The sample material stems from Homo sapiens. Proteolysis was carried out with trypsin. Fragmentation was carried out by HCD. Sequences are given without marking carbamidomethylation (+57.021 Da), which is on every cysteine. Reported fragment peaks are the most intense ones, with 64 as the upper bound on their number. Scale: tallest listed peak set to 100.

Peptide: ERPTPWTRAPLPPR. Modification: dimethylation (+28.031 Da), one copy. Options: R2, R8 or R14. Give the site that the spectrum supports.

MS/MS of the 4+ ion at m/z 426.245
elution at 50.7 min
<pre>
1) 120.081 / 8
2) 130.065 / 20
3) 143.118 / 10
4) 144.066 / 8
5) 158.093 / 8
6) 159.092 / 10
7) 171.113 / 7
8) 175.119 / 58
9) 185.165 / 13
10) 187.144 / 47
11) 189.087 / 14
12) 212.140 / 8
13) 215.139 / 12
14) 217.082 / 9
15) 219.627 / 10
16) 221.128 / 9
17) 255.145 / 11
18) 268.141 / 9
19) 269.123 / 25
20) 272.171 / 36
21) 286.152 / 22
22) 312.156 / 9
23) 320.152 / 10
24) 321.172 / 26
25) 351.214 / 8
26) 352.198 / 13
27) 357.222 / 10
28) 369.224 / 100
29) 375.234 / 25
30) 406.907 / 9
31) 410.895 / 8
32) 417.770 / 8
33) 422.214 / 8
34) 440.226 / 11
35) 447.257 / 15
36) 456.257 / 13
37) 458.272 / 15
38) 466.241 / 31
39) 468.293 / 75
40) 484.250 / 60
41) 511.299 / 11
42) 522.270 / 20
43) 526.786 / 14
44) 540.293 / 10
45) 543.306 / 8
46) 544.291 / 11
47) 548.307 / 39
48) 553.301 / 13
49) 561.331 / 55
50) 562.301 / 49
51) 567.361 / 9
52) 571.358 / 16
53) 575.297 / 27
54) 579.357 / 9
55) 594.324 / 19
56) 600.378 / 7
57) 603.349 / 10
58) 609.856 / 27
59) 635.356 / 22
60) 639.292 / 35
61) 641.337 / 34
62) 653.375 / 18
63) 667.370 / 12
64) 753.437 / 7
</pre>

The signal assigned to y8^2 at 468.293, b4 at 484.250 and y9^2 at 561.331 is compatible with R8 and not with R2. Judged by y1 at 175.119, y3 at 369.224 and b9^2 at 562.301, the fit is to R8 and not to R14. The residue carrying it is R8: ERPTPWTR(me2)APLPPR.

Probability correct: 90%
Ion assignments: 175.119 is y1, 272.171 is y2, 369.224 is y3, 579.357 is y5, 417.770 is y7^2, 468.293 is y8^2, 561.331 is y9^2, 609.856 is y10^2, 406.907 is y10^3, 286.152 is b2, 484.250 is b4, 526.786 is b8^2, 562.301 is b9^2, 667.370 is b11^2, 158.093 is y1-17, 255.145 is y2-17, 351.214 is y3-18, 352.198 is y3-17, 268.141 is b2-18, 269.123 is b2-17, 466.241 is b4-18, 553.301 is b9-18^2, 456.257 is a4, 357.222 is int(TR(me2)A), 543.306 is int(WTR(me2)A), 159.092 is Imm-W